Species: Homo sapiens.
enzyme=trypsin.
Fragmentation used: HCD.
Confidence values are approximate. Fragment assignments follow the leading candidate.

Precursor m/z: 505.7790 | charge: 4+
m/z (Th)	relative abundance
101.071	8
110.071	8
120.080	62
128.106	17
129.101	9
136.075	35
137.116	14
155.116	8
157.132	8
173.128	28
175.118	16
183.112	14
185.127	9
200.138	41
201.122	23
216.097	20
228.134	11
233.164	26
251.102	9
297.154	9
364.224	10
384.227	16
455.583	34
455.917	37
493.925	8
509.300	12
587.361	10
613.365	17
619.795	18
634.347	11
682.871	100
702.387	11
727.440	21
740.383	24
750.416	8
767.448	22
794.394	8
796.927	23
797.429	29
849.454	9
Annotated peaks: y1 +R = 175.118, y6 = 767.448, y6^2 = 384.227, y8^2 +HI = 509.300, y10^2 +SY = 634.347, y11^2 +P = 682.871, y11^3 = 455.583, y12^2 +D = 740.383, y12^3 = 493.925, y13^2 +L = 796.927, b2 +VT = 201.122, y6-NH3 = 750.416, b2-H2O = 183.112, b3-H2O = 297.154, a2 = 173.128, internal NI-CO = 200.138, internal TN = 216.097, internal NI = 228.134, internal SY = 251.102, imm(H) = 110.071, imm(Y) = 136.075, y11^3 isotope = 455.917, y13^2 isotope = 797.429
Peptide matches:
* VTNILDPSYHIPPLRER [0.99]
Modifications: none
Elemental formula: C91H146N26O26
Precursor error: -1.6 ppm
Bond coverage: 8 of 16
Source protein: Transmembrane 7 superfamily member 3 (TM7SF3, Q9NS93)
Residues: 528-544
Taxon: Homo sapiens
Order taken from the database: V1-T2, N3-I4, S8-Y9, H10-I11, P12-E16